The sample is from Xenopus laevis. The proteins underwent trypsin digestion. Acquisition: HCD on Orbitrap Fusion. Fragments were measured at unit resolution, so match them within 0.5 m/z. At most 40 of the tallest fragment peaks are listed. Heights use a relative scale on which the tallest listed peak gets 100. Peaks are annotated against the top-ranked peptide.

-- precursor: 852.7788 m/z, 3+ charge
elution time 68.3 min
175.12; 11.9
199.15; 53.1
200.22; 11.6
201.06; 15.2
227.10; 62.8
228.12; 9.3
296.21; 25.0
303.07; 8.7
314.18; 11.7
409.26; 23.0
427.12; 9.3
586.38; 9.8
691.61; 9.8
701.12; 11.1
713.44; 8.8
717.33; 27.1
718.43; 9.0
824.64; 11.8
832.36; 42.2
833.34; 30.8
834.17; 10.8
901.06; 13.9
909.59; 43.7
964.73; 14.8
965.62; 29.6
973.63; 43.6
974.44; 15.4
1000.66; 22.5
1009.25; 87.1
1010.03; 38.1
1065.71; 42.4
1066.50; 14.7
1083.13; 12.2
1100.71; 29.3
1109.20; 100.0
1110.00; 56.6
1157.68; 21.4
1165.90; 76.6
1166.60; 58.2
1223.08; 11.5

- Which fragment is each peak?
  y1 +R at 175.12, y2 +Q at 303.07, y5 +ALV at 586.38, y6 +M at 717.33, y7 +D at 832.36, y16++ at 909.59, y17++ +Q at 973.63, y18++ +A at 1009.25, y19++ +L at 1065.71, y20++ +S at 1109.20, y21++ +I at 1165.90, b2 +LL at 227.10, b4 +IS at 427.12, b4-H2O at 409.26, a2 at 199.15, y6 isotope at 718.43

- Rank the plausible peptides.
  LLISLAQGNRDESNNVDMALVQR (high, 99%)